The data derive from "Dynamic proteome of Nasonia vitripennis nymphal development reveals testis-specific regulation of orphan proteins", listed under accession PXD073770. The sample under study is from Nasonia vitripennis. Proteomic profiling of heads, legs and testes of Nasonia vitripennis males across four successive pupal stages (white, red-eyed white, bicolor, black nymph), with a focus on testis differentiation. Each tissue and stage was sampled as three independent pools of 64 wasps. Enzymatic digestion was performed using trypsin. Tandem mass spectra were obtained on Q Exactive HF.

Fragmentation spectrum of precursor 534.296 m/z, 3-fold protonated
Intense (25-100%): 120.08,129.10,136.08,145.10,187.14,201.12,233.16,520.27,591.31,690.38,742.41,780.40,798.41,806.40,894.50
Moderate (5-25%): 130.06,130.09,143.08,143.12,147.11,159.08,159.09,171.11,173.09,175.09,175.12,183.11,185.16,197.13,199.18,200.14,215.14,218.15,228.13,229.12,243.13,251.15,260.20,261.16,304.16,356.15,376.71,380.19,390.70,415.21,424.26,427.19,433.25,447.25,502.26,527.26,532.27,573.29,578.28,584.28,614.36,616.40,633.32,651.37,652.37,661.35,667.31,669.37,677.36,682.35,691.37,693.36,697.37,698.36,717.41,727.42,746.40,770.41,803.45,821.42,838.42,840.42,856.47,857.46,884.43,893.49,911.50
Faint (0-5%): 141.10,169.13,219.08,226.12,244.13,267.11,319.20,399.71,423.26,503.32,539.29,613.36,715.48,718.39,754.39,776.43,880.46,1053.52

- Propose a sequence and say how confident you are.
  LHEFGLTLVASGGTAK
Reliability: 0.99

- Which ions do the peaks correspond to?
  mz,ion
591.31,y7
120.08,imm F
780.40,b7-H2O
690.38,y8
520.27,y6
201.12,y2-NH3
129.10,y1-H2O
145.10,internal-TA-CO
798.41,b7
187.14,internal-LT-CO
173.09,internal-TA
893.49,b8-H2O
911.50,b8
147.11,y1
697.37,b6
200.14,y2-H2O
215.14,internal-LT
584.28,b5
251.15,b2
380.19,b3
573.29,y7-H2O
130.09,y1-NH3
218.15,y2
527.26,b4
447.25,b8-H2O++
390.70,b7-H2O++
143.12,internal-GL-CO
197.13,internal-LT-H2O
171.11,internal-GL
803.45,y9
159.08,internal-AS
502.26,y6-H2O
669.37,a6
319.20,y3
267.11,internal-HE
399.71,b7++